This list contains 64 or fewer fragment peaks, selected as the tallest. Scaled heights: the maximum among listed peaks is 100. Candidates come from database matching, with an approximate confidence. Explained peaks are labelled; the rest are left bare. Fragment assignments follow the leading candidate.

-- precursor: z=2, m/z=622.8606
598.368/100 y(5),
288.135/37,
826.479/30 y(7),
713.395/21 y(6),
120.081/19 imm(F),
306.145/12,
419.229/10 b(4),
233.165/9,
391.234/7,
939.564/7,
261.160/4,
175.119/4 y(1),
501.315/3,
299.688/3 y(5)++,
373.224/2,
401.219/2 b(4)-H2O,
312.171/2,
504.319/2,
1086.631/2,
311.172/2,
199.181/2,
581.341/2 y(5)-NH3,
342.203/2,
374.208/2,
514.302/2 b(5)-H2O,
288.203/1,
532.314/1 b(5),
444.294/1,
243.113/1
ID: LTFGLDLPGRR
Confidence: 40%
Runners-up: LTFGDLLPGRR (confidence 25%)
Two adjacent residues could be the other way round.

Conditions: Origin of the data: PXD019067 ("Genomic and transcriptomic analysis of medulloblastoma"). The sample was prepared from Mus musculus. Digestion of the proteins employed trypsin. The peptides were measured on LTQ Orbitrap Elite.